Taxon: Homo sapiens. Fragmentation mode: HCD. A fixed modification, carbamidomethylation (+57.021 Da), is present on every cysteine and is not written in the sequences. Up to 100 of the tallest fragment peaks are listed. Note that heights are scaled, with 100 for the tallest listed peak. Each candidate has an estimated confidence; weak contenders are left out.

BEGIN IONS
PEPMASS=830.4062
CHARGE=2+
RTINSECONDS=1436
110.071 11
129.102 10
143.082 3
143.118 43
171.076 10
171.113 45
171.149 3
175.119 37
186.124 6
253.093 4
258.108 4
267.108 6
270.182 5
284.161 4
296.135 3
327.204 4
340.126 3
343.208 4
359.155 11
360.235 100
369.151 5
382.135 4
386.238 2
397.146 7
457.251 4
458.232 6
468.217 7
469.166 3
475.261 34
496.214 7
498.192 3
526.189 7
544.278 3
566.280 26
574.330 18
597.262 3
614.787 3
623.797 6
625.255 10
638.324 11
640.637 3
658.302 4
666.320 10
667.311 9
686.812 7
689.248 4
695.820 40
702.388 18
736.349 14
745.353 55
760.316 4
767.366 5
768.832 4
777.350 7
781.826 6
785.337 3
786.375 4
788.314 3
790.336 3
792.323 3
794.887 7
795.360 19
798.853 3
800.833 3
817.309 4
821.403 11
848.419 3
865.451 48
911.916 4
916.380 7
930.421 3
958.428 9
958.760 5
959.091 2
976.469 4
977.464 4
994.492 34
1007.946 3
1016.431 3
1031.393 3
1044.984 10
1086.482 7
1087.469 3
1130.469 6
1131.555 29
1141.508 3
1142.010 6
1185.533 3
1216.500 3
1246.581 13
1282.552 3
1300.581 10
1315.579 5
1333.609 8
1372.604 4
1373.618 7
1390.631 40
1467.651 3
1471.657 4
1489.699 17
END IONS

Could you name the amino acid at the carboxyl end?
Residue: arginine (R).

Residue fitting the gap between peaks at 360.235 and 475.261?
Gap: 115.026 | Match: asparagine (N) with deamidation | Residue mass: 115.027

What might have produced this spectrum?
  AVVGSDHEYQVN[Deamidated]GKR - 99%

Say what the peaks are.
110.071 is immonium H, 143.118 is a2, 171.113 is b2, 175.119 is y1, 186.124 is int GK, 253.093 is int DH, 267.108 is int HE, 270.182 is b3, 327.204 is b4, 340.126 is int SDH, 343.208 is y3-NH3, 359.155 is int VGSD, 360.235 is y3, 382.135 is int DHE, 397.146 is int GSDH, 457.251 is y4-H2O, 458.232 is y4-NH3, 469.166 is int SDHE, 475.261 is y4, 566.280 is y9++, 574.330 is y5, 614.787 is y10-H2O++, 623.797 is y10++, 638.324 is a7, 658.302 is y11-H2O++, 666.320 is b7, 667.311 is y11++, 686.812 is y12-H2O++, 695.820 is y12++, 702.388 is y6, 736.349 is y13-H2O++, 745.353 is y13++, 767.366 is a8, 777.350 is b8-H2O, 786.375 is y14-NH3++, 794.887 is y14++, 795.360 is b8, 821.403 is prec-H2O++, 848.419 is y7-NH3, 865.451 is y7, 958.428 is b9, 977.464 is y8-NH3, 994.492 is y8, 1086.482 is b10, 1131.555 is y9, 1246.581 is y10, 1300.581 is b12, 1333.609 is y11, 1390.631 is y12, 1489.699 is y13

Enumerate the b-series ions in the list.
b2, b3, b4, b7, b8, b9, b10 and b12.

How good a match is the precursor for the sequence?
Since the calculated m/z is 830.4079, the error works out to -2.0 ppm.